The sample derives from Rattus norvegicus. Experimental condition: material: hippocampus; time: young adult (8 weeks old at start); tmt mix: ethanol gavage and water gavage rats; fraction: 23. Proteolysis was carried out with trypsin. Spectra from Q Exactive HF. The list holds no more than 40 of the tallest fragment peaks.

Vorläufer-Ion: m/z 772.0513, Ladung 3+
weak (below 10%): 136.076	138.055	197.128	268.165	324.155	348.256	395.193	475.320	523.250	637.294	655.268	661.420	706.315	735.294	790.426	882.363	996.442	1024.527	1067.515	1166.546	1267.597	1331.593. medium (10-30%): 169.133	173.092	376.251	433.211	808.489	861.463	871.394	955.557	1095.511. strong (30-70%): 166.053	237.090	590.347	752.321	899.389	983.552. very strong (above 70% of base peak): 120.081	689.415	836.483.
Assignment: [+304.2071]-AVDVFFPPEAQNDFPVAM[+15.9949] - firm
Modified residues: a TMTpro tag on the N-terminus and oxidation on M18 | Share of listed intensity explained: 79% | From protein: Clathrin heavy chain 1 (Cltc, P11442) | Organism: Rattus norvegicus | Stretches of unproven order: P7-F14, P15-V16
Assigned peaks: immonium F = 120.081, y1 = 166.053, int PV-CO = 169.133, y2-CH4SO = 173.092, int PV = 197.128, y2 = 237.090, int PVA = 268.165, int PPE = 324.155, a1 = 348.256, b1 = 376.251, int PPEA = 395.193, y4 = 433.211, b2 = 475.320, int PPEAQ = 523.250, b3 = 590.347, int PPEAQN = 637.294, int PEAQND = 655.268, a4 = 661.420, b4 = 689.415, a5 = 808.489, b5 = 836.483, a6 = 955.557, b6 = 983.552, y12-CH4SO = 1267.597, y12 = 1331.593